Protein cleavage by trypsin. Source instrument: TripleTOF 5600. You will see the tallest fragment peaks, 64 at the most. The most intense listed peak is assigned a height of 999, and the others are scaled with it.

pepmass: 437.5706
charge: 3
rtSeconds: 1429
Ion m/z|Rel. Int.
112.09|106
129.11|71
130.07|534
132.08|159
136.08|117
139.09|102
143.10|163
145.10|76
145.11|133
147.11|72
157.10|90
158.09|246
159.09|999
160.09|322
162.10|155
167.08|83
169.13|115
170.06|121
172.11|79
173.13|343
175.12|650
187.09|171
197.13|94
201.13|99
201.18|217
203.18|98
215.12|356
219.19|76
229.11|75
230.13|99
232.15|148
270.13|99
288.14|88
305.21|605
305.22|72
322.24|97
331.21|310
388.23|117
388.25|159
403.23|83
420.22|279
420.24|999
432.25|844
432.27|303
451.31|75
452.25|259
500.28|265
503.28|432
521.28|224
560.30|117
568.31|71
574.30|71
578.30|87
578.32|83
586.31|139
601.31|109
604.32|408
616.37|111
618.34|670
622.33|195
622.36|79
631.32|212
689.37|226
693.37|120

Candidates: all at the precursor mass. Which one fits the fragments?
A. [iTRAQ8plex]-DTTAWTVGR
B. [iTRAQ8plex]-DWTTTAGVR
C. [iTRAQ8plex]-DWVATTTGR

A = [iTRAQ8plex]-DTTAWTVGR.

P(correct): 99%
Peak identities: 157.10 (int VG), 158.09 (y1-NH3), 159.09 (imm. W), 175.12 (y1), 215.12 (y2-NH3), 305.21 (cleaved tag), 331.21 (y3), 420.24 (b1), 432.25 (y4), 503.28 (b2-H2O), 521.28 (b2), 601.31 (y5-NH3), 604.32 (b3-H2O), 618.34 (y5), 622.33 (b3), 689.37 (y6), 693.37 (b4)